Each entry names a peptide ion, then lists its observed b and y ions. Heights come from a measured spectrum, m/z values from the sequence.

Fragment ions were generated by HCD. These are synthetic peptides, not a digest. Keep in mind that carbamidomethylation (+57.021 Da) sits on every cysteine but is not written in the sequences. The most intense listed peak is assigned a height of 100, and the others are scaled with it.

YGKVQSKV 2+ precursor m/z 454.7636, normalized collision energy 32
BEGIN PEAKS
118.086 ... 27 = y1
221.092 ... 27 = b2
246.181 ... 35 = y2
333.213 ... 40 = y3
344.721 ... 37 = y6^2
349.187 ... 26 = b3
373.232 ... 56 = y7^2
396.224 ... 31 = b7^2
448.255 ... 43 = b4
461.272 ... 36 = y4
560.340 ... 68 = y5
576.314 ... 21 = b5
663.346 ... 30 = b6
688.435 ... 32 = y6
745.457 ... 100 = y7
791.441 ... 11 = b7
END PEAKS

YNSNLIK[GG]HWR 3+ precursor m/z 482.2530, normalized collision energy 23
BEGIN PEAKS
175.119 ... 3 = y1
249.632 ... 1 = y3^2
278.114 ... 15 = b2
361.198 ... 5 = y2
365.146 ... 2 = b3
370.701 ... 4 = y4^2
427.243 ... 3 = y5^2
474.251 ... 16 = b7^2
483.785 ... 5 = y6^2
498.257 ... 5 = y3
540.807 ... 8 = y7^2
584.323 ... 100 = y8^2
641.344 ... 82 = y9^2
740.395 ... 6 = y4
853.479 ... 3 = y5
END PEAKS

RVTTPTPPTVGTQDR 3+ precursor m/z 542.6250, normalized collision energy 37
BEGIN PEAKS
175.119 ... 33 = y1
290.146 ... 2 = y2
357.224 ... 2 = b3
377.216 ... 2 = b7^2
418.204 ... 2 = y3
437.225 ... 25 = y8^2
458.272 ... 55 = b4
485.751 ... 61 = y9^2
519.252 ... 11 = y4
576.274 ... 58 = y5
656.373 ... 97 = b6
675.342 ... 40 = y6
776.390 ... 38 = y7
873.442 ... 100 = y8
951.526 ... 3 = b9
970.495 ... 17 = y9
END PEAKS

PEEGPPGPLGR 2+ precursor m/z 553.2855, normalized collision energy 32
BEGIN PEAKS
175.119 ... 5 = y1
227.103 ... 100 = b2
232.140 ... 10 = y2
298.679 ... 3 = y6^2
345.224 ... 1 = y3
347.206 ... 36 = y7^2
356.145 ... 36 = b3
375.716 ... 3 = y8^2
413.167 ... 22 = b4
442.277 ... 11 = y4
499.299 ... 17 = y5
510.219 ... 6 = b5
596.352 ... 49 = y6
664.294 ... 2 = b7
693.404 ... 61 = y7
750.426 ... 82 = y8
874.430 ... 2 = b9
879.468 ... 93 = y9
1008.511 ... 35 = y10
END PEAKS

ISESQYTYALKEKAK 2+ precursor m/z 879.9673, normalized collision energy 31
BEGIN PEAKS
147.113 ... 19 = y1
201.123 ... 31 = b2
218.150 ... 52 = y2
330.166 ... 14 = b3
346.245 ... 46 = y3
417.198 ... 19 = b4
475.287 ... 47 = y4
545.257 ... 24 = b5
603.382 ... 47 = y5
708.320 ... 15 = b6
715.388 ... 33 = y12^2
716.466 ... 33 = y6
771.396 ... 22 = b13^2
779.909 ... 33 = y13^2
787.504 ... 59 = y7
823.425 ... 77 = y14^2
950.567 ... 65 = y8
1051.615 ... 96 = y9
1214.678 ... 100 = y10
1342.737 ... 25 = y11
1413.690 ... 11 = b12
1429.769 ... 21 = y12
END PEAKS

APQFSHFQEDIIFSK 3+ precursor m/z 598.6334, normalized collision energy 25
BEGIN PEAKS
169.097 ... 20 = b2
234.145 ... 20 = y2
381.213 ... 10 = y3
472.225 ... 15 = b8^2
494.297 ... 5 = y4
536.746 ... 10 = b9^2
563.793 ... 10 = y9^2
594.259 ... 30 = b10^2
632.322 ... 15 = y10^2
650.801 ... 10 = b11^2
675.838 ... 10 = y11^2
722.408 ... 10 = y6
749.372 ... 70 = y12^2
813.402 ... 100 = y13^2
851.451 ... 15 = y7
861.928 ... 45 = y14^2
979.509 ... 15 = y8
1126.578 ... 5 = y9
END PEAKS

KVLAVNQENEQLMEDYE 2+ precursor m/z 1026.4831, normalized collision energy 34
BEGIN PEAKS
148.060 ... 38 = y1
228.171 ... 11 = b2
311.124 ... 100 = y2
341.255 ... 33 = b3
412.292 ... 31 = b4
426.151 ... 11 = y3
441.756 ... 2 = b8^2
498.777 ... 4 = b9^2
511.360 ... 72 = b5
555.193 ... 9 = y4
563.299 ... 26 = b10^2
625.403 ... 15 = b6
627.328 ... 19 = b11^2
683.870 ... 22 = b12^2
686.234 ... 5 = y5
753.462 ... 17 = b7
799.318 ... 3 = y6
882.504 ... 24 = b8
996.547 ... 17 = b9
1125.590 ... 25 = b10
1253.648 ... 26 = b11
1366.733 ... 14 = b12
END PEAKS

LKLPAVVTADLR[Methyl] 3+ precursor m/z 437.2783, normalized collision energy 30
BEGIN PEAKS
189.135 ... 9 = y1
242.186 ... 7 = b2
295.169 ... 4 = y5^2
302.219 ... 100 = y2
355.270 ... 5 = b3
417.246 ... 24 = y3
488.283 ... 31 = y4
523.360 ... 17 = b5
589.330 ... 84 = y5
622.429 ... 37 = b6
688.399 ... 25 = y6
721.497 ... 5 = b7
787.467 ... 2 = y7
END PEAKS

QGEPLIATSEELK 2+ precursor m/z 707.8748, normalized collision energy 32
BEGIN PEAKS
147.113 ... 9 = y1
186.087 ... 20 = b2
260.197 ... 12 = y2
315.130 ... 49 = b3
389.239 ... 5 = y3
518.282 ... 3 = y4
525.267 ... 3 = b5
550.814 ... 16 = y10^2
605.314 ... 14 = y5
638.351 ... 2 = b6
706.362 ... 27 = y6
777.399 ... 81 = y7
890.483 ... 54 = y8
1003.567 ... 13 = y9
1100.620 ... 100 = y10
1229.662 ... 5 = y11
1286.684 ... 5 = y12
END PEAKS